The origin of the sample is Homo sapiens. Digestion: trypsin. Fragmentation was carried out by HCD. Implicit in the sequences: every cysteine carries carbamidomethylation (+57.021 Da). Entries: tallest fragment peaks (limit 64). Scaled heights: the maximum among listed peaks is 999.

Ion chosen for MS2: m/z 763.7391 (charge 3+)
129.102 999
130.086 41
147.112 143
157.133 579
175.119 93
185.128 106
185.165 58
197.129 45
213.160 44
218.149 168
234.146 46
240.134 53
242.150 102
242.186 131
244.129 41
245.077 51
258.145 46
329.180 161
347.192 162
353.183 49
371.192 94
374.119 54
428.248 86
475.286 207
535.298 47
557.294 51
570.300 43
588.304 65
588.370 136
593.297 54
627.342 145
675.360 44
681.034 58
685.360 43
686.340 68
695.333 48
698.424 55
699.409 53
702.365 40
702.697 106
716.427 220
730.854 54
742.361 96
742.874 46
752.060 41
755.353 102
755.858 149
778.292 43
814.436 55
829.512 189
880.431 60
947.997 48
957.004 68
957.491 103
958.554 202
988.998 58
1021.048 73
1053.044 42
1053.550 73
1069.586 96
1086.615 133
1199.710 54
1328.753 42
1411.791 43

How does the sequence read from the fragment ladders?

The precursor ion at m/z 763.7391 carries charge 3+, so its neutral mass is 2288.195 Da.

y series from the C-terminal end, starting value H2O + H+ (19.018):
y1 147.112: +128.094 = K
y2 218.149: +71.037 = A
y3 347.192: +129.043 = E
y4 475.286: +128.094 = K
y5 588.370: +113.084 = L/I
y6 716.427: +128.057 = Q
y7 829.512: +113.085 = L/I
y8 958.554: +129.042 = E
y9 1086.615: +128.061 = Q
y10 1199.710: +113.095 = L/I
y11 1328.753: +129.043 = E
What remains between the final y ion and the whole peptide (MH+)? 960.45 = a gap (residues unknown)

b ions: N-terminus first, starting mass one proton (1.007):
b2 185.128: +184.121 = possibly A + L/I
b4 428.248: +243.120 = possibly D + K, or G + W, or R + S
b5 557.294: +129.046 = E
b6 686.340: +129.046 = E
b7 814.436: +128.096 = K

Joining the ladders at b 814.436 and y 1328.753: 147.02 = M(+15.99)

Sequence with mass gaps: <184.121><243.120>EEKM[Oxidation]ELQELQLKEAK. L stands for leucine or isoleucine, which have the same mass.

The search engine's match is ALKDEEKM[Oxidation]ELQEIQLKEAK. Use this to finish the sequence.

AL weighs 184.121, for the gap of 184.121.
KD weighs 243.122, for the gap of 243.120.
The peptide's calculated mass is 2288.193 Da.

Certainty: confident, 99%
Fragment assignments:
* 129.102 = y1-18
* 157.133 = a2
* 716.427 = y6
* 475.286 = y4
* 958.554 = y8
* 829.512 = y7
* 218.149 = y2
* 347.192 = y3
* 329.180 = y3-18
* 147.112 = y1
* 588.370 = y5
* 1086.615 = y9
* 242.186 = int. LK
* 185.128 = b2
* 242.150 = int. LQ
* 1069.586 = y9-17
* 371.192 = int. ELQ
* 428.248 = b4
* 1053.550 = y17^2 M+1
* 1021.048 = y17-64^2
* 686.340 = b6
* 988.998 = y16^2
* 814.436 = b7
* 698.424 = y6-18
* 1199.710 = y10
* 593.297 = b10-18^2
* 730.854 = b12^2
* 374.119 = int. DEE
* 240.134 = int. EK-18
* 699.409 = y6-17
* 557.294 = b5
* 245.077 = int. DE
* 353.183 = int. ELQ-18
* 535.298 = y9-17^2
* 258.145 = int. EK
* 1053.044 = y17^2
* 1328.753 = y11
* 244.129 = int. KD
* 130.086 = y1-17
* 702.365 = y17^3